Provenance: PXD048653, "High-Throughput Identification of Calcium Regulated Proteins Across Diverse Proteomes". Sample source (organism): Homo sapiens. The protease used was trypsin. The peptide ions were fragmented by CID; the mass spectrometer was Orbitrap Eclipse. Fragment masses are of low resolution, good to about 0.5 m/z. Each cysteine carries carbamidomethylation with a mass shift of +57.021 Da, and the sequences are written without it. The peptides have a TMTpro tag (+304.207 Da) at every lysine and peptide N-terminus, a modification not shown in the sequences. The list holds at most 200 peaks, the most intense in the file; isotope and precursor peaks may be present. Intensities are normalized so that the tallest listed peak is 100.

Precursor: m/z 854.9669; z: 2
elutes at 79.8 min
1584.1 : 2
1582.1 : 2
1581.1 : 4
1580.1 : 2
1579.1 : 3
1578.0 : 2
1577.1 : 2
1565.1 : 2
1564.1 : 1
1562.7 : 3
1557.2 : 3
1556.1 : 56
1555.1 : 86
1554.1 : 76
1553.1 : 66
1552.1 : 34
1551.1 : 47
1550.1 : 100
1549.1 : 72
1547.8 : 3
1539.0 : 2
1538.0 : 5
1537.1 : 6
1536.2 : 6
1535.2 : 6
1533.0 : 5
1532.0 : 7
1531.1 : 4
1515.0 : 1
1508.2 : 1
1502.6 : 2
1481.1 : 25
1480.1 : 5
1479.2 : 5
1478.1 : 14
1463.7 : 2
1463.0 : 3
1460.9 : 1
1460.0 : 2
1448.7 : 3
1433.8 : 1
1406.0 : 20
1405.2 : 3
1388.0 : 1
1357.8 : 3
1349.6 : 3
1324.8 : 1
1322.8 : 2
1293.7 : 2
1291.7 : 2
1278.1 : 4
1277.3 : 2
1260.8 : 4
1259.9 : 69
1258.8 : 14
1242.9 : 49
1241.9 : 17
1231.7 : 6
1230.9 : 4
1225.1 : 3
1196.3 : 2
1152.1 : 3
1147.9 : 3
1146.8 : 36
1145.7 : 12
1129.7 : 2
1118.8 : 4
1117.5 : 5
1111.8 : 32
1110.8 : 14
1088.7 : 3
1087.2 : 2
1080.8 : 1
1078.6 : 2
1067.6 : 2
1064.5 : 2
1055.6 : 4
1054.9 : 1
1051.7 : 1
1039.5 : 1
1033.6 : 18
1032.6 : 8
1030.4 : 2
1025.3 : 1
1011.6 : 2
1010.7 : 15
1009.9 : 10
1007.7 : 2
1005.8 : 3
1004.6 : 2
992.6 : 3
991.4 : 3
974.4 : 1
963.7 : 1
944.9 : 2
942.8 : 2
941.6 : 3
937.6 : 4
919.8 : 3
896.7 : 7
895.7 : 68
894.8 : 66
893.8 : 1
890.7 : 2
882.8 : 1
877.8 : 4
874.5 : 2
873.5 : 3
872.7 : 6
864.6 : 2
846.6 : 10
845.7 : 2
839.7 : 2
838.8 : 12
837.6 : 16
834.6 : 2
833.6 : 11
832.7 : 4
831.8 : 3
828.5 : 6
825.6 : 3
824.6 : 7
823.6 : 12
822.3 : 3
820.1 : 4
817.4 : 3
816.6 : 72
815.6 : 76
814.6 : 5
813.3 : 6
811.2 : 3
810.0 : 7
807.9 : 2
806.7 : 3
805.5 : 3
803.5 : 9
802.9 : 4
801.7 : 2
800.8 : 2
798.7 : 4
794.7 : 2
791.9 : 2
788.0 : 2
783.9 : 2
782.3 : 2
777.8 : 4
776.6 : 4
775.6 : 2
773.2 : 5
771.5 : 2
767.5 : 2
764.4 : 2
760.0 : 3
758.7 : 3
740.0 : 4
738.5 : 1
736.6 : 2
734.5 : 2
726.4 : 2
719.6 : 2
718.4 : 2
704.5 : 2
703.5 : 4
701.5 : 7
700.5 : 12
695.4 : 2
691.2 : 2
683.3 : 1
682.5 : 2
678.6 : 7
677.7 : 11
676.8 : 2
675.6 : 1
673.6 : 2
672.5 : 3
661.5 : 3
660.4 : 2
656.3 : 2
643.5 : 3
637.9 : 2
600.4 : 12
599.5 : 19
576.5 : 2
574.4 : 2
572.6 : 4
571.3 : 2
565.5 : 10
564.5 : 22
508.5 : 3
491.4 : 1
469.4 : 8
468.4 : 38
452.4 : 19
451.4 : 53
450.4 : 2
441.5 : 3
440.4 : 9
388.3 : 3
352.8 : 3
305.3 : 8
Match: YMTDGCLLK 0.99
Theoretical neutral mass: 1707.9185 Da; Error: +0.4 ppm; Intensity explained: 23%; Cleavages seen: 8 of 8; Protein: Probable ATP-dependent RNA helicase DHX40 (DHX40, Q8IX18); Species: Homo sapiens; Precursor neutral mass: 1707.919 Da
Explained peaks:
440.4,a1
451.4,y1
452.4,y1 isotope
468.4,b1
469.4,b1 isotope
564.5,y2
565.5,y2 isotope
599.5,b2
672.5,a3
677.7,y3
700.5,b3
701.5,b3 isotope
815.6,b4
837.6,y4
894.8,y5
1009.9,y6
1032.6,b6
1110.8,y7
1145.7,b7
1241.9,y8
1258.8,b8